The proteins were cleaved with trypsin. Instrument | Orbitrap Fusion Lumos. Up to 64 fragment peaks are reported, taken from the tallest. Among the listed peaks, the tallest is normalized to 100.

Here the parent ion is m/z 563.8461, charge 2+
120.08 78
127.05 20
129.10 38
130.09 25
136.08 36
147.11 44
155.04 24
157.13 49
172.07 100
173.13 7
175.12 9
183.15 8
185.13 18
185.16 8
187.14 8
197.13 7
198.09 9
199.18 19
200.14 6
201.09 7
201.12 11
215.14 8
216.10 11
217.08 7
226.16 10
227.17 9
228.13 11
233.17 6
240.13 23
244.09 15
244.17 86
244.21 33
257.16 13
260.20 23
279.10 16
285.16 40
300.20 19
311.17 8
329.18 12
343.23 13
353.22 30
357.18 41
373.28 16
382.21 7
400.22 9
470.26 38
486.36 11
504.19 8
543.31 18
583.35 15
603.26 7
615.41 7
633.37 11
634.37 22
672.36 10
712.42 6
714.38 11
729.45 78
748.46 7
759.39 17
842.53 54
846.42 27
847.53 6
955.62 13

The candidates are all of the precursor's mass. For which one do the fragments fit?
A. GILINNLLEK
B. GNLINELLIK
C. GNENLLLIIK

B
Count the b and y ions that match: 1 for A, 10 for B and 6 for C.

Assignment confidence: very high, 99%
Ion assignments:
y1-H2O	129.10
y1-NH3	130.09
y1	147.11
b2-NH3	155.04
b2	172.07
a3	257.16
y2	260.20
b3	285.16
int. INE	357.18
y3	373.28
int. LINE	470.26
y4	486.36
y5	615.41
y6-NH3	712.42
y6	729.45
y7	842.53
y8	955.62
Probably co-isolated: ALNTLFALSSEAEVPK [z=3] - b2 185.13, y2 244.17, y3 343.23, b4 400.22, y5 543.31, y6 672.36, y7 759.39, y8 846.42